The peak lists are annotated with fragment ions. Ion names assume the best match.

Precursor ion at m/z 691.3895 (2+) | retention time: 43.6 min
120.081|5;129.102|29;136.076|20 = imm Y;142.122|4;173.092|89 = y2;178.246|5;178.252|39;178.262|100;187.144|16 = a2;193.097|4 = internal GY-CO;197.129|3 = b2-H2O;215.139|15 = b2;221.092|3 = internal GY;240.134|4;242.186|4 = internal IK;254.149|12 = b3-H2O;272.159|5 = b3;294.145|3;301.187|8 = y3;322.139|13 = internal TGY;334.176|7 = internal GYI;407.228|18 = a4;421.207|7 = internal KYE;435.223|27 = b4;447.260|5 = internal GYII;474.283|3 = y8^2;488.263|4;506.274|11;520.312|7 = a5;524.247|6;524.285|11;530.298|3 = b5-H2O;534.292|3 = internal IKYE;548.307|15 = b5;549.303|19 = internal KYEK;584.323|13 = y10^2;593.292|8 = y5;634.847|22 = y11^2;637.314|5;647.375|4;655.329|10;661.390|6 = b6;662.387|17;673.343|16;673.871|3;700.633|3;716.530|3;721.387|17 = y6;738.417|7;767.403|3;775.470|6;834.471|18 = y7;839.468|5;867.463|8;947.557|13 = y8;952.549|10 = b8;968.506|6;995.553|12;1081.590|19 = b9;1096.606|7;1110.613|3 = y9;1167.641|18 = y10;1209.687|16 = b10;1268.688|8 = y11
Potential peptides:
- ITGYIIKYEKPG [almost certain]
Modifications: none; Calculated mass: 1380.7653 Da; Mass error: -0.6 ppm; Explained intensity: 59%; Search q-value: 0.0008; From protein: Fibronectin (FN1, P02751); Residues: 2021-2032; Species: Homo sapiens; Residues the ladder does not order: P11-G12

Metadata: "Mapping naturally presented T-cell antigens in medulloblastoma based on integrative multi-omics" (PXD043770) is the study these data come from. The biological material was derived from Homo sapiens. Sample details: material: brain tumor tissue; clinical group: medulloblastoma; extract: HLA class II immunoprecipitation (Tü39 and L243). Take into account that no protease digestion was applied to these peptides. Fragmentation: HCD; instrument: Orbitrap Fusion Lumos.